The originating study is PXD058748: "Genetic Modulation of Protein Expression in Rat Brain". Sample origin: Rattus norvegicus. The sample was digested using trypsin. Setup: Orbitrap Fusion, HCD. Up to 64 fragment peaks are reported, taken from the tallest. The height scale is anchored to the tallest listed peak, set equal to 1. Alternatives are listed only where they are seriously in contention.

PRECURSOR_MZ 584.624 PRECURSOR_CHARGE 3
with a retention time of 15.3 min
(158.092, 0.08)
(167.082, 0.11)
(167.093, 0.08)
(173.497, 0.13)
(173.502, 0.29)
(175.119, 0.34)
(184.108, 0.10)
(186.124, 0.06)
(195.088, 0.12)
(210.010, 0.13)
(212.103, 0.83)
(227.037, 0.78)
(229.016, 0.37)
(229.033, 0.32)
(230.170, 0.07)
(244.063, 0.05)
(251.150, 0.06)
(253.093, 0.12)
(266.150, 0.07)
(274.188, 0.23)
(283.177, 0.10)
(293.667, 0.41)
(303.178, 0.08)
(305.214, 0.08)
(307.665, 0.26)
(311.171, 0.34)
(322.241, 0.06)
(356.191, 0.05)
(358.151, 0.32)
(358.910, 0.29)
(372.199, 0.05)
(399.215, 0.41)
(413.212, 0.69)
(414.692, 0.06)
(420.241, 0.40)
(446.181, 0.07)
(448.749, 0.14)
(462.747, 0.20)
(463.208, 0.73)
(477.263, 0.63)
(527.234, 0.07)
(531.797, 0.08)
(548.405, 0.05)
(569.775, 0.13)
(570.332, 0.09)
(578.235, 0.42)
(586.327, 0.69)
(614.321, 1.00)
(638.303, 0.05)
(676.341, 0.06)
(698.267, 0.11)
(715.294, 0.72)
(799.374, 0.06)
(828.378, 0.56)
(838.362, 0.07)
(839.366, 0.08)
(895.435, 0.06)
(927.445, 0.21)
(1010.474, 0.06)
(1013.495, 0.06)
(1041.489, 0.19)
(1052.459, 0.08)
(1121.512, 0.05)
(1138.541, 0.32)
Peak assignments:
158.092	y1-NH3
167.093	internal GH-CO
175.119	y1
184.108	internal PN-CO
195.088	internal GH
212.103	internal PN
251.150	internal LH
253.093	internal HD
303.178	y2
305.214	whole tag
307.665	b3^2
311.171	internal PNV
356.191	b4^2
358.151	y5^2
413.212	b5^2
414.692	y6^2
420.241	b1
446.181	y3-NH3
462.747	b6^2
463.208	y3
477.263	b2
569.775	y9^2
578.235	y4
586.327	a3
614.321	b3
638.303	y10^2
676.341	internal PNVLHD
698.267	y5-NH3
715.294	y5
828.378	y6
927.445	y7
1041.489	y8
1121.512	y9-NH3
1138.541	y9
Sequences that fit:
1) (tmtpro)-DGHPNVLHDC(cam)QR - 0.99
Modifications: a TMTpro tag on the N-terminus and carbamidomethylation on C10
Chemical formula: C66[13C]7H115N23[15N]2O23S
Calculated monoisotopic mass: 1750.8494 Da
Explained intensity: 68%
Cleavages seen: 11 of 11
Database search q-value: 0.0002
Precursor neutral mass: 1750.850 Da
Order not shown by the fragments: none